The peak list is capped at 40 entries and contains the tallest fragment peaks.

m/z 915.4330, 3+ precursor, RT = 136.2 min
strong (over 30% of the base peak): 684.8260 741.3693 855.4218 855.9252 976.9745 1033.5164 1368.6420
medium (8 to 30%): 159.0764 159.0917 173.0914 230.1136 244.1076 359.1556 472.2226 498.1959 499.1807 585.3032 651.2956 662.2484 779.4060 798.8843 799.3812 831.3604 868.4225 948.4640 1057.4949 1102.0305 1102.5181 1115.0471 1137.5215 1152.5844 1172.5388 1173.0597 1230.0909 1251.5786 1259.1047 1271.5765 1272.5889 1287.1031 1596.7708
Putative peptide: TGAGNDYLGWIDLPVDYDKEEFAR - 99%
Modifications: none
Molecular formula: C124H178N30O41
Mass error: +0.2 ppm
Matched intensity: 71%
Cleavages seen: 12 of 23
From protein: Glucose-6-phosphate isomerase (pgi, C0CUR2)
Protein positions: 53-76
Interpreted peaks: 159.0764 b2, 159.0917 imm(W), 230.1136 b3, 244.1076 internal GW, 472.2226 internal GWID, 498.1959 b6-H2O, 499.1807 b6-NH3, 662.2484 b7-NH3, 684.8260 y11²⁺, 741.3693 y12²⁺, 779.4060 y6, 798.8843 y13²⁺, 799.3812 y13²⁺ M+1, 831.3604 b9-H2O, 855.4218 y14²⁺, 855.9252 y14²⁺ M+1, 948.4640 y15²⁺, 976.9745 y16²⁺, 1033.5164 y17²⁺, 1057.4949 y8, 1115.0471 y18²⁺, 1368.6420 y11

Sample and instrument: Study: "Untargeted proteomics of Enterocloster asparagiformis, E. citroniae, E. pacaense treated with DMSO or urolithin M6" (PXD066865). Experimental condition: material: cell lysate; treatment: vehicle (DMSO); time: 4 h. Proteins were subjected to digestion with trypsin. Run on Orbitrap Fusion.